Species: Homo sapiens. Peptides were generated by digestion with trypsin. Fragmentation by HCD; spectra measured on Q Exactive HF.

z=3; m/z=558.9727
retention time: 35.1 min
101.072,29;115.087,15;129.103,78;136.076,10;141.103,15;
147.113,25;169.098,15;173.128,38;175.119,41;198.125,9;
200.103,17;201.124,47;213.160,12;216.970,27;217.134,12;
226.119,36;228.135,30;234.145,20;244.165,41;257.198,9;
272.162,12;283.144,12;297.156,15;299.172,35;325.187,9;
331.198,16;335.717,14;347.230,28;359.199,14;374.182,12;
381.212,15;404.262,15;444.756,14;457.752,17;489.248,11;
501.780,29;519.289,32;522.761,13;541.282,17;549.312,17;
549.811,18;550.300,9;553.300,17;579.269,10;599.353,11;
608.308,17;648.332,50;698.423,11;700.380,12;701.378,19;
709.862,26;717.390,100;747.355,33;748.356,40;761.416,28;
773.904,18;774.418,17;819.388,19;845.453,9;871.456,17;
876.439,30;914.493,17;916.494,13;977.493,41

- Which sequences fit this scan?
  FQRAITGAS(-h2o)LADIMAK
Estimated probability: 90%
Alternative assignments: -

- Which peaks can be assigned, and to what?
  129.10 y1-18; 147.11 y1; 201.12 y2-17; 359.20 b6(2+); 381.21 y7(2+); 457.75 b9(2+); 541.28 b11-17(2+); 549.81 b11(2+); 553.30 precursor-17(3+); 648.33 y6; 700.38 y14(2+); 717.39 b6; 761.42 y7; 774.42 b7; 845.45 b8; 914.49 b9

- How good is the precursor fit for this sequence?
  Calculation gives m/z 558.9714, hence an error of +2.4 ppm.

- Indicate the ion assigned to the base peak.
  The peak at m/z 717.390 is the ion b6, which here means the first 6 residues (FQRAIT), charge 1+.

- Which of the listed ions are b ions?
  b6, b7, b8, b9 and b11.

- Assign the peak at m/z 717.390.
  m/z 717.390: b6, the first 6 residues (FQRAIT), charge 1+.